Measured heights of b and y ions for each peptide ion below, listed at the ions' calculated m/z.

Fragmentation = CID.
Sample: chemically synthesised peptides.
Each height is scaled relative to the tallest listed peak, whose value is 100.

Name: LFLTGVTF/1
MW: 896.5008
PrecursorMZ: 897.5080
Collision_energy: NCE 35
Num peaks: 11
261.160 1 b2
267.134 2 y2
374.244 3 b3
423.224 1 y4
475.292 7 b4
524.271 15 y5
532.313 10 b5
631.381 100 b6
637.356 19 y6
732.429 88 b7
784.424 2 y7

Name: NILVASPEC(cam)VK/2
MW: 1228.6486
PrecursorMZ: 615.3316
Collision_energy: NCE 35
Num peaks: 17
228.134 20 b2
246.181 1 y2
341.218 47 b3
395.692 2 y7 2+
406.212 3 y3
440.287 51 b4
501.768 12 y9 2+
511.324 39 b5
558.310 1 y10 2+
598.356 27 b6
632.307 33 y5
719.339 60 y6
790.376 100 y7
889.445 53 y8
984.482 3 b9
1002.529 62 y9
1083.550 10 b10

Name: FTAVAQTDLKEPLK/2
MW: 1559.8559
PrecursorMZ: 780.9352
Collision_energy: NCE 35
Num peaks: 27
320.160 27 b3
357.250 53 y3
419.229 7 b4
472.277 20 y8 2+
486.292 53 y4
490.266 20 b5
538.293 53 b10 2+
571.824 27 y10 2+
614.387 13 y5
618.325 20 b6
621.359 27 y11 2+
651.340 13 b12 2+
656.877 53 y12 2+
707.882 13 b13 2+
719.372 13 b7
727.471 47 y6
834.399 20 b8
842.498 40 y7
943.546 80 y8
947.483 33 b9
1071.604 80 y9
1075.578 13 b10
1142.642 100 y10
1204.621 53 b11
1241.710 13 y11
1312.747 20 y12
1414.758 20 b13

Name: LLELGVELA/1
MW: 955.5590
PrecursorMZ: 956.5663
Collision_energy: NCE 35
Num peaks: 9
356.218 2 b3
469.302 2 b4
488.271 2 y5
526.324 2 b5
601.356 10 y6
625.392 25 b6
730.398 6 y7
754.435 59 b7
867.519 100 b8